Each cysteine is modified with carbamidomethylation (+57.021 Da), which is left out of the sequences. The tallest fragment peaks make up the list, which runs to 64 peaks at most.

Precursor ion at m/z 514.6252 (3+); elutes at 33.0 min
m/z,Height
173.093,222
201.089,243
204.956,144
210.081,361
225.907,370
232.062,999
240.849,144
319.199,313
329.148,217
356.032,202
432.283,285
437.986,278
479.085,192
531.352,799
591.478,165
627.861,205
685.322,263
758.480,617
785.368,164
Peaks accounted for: y3 +TAK 319.199, y4 +I 432.283, y5 +V 531.352, y7 +NI 758.480, b2 +AE 201.089, b3 +Q 329.148, b6 +LNE 685.322, a2 173.093
Best match: AEQLNEVNIVITAK
Chance of being right: 99%
Alternative assignments: none close
PTMs: none; Calculated monoisotopic mass: 1540.8461 Da; Precursor mass error: +5.0 ppm; Intensity explained: 48%; Backbone bonds with an ion: 7 of 13; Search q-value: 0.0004; Neutral mass: 1540.854 Da; Order taken from the database: A1-E2, L4-E6, N8-I9, T12-K14

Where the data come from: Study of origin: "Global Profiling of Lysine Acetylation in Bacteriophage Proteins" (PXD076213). Proteins were proteolysed with trypsin. Instrument: Q Exactive HF; fragmentation: HCD.